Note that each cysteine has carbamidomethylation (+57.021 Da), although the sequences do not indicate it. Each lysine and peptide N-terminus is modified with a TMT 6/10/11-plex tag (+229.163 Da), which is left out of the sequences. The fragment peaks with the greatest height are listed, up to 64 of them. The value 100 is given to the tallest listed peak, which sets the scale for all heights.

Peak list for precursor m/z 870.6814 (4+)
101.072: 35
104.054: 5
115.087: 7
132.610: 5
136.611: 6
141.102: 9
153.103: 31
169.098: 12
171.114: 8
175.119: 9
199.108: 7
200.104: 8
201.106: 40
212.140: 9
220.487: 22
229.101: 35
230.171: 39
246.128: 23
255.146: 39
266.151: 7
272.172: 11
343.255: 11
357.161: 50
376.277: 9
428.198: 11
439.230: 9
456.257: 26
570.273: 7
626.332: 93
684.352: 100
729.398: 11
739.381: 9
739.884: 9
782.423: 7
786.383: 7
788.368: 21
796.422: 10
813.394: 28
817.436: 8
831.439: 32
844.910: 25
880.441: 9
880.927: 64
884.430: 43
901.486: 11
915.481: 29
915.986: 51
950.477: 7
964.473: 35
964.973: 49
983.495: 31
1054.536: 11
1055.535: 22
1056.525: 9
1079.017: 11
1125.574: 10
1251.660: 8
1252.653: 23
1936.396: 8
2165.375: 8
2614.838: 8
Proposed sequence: LGAEEERPGT[Phospho]PELAPAPMQAAAVAEPMPSPR
Conf.: firm
Monoisotopic mass: 3478.6829 Da
Error: +3.9 ppm
Share of listed intensity explained: 75%
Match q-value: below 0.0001
Taxon: Mus musculus
Observed mass: 3478.696 Da
Residues the ladder does not order: G2-E5, E6-E12, A14-A16, P17-A20, P26-M27, P28-S29
Peaks accounted for:
mz,ion
101.072,imm. Q
104.054,imm. M
141.102,internal AP-CO
169.098,internal AP
171.114,internal AV
175.119,y1+
200.104,internal QA
201.106,internal PM-CO
229.101,internal PM
230.171,whole tag
255.146,y2-NH3+
266.151,internal PAP
272.172,y2+
343.255,b1+
357.161,internal PMQ
428.198,internal APMQ
439.230,y4-NH3+
456.257,y4+
570.273,y5-NH3+
626.332,b10-H3PO4++
684.352,y6+
729.398,b5+
739.381,b12-H3PO4++
739.884,b12-H3PO4++ isotope
788.368,b12++
813.394,y7+
831.439,b14-H3PO4++
844.910,b13++
884.430,y8+
915.481,b16-H3PO4++
915.986,b16-H3PO4++ isotope
964.473,b16++
964.973,b16++ isotope
983.495,y9+
1054.536,y10+
1125.574,y11+
1251.660,b10-H3PO4+

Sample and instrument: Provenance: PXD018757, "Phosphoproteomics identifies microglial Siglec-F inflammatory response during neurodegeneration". organism=Mus musculus. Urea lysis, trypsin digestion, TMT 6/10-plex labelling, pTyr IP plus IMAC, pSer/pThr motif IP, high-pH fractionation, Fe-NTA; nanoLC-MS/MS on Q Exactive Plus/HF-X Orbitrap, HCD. The sample: method: TMT labelled, phosphopeptide enrichment, LC-MS/MS. Proteins were subjected to digestion with trypsin. Fragmentation was done with HCD.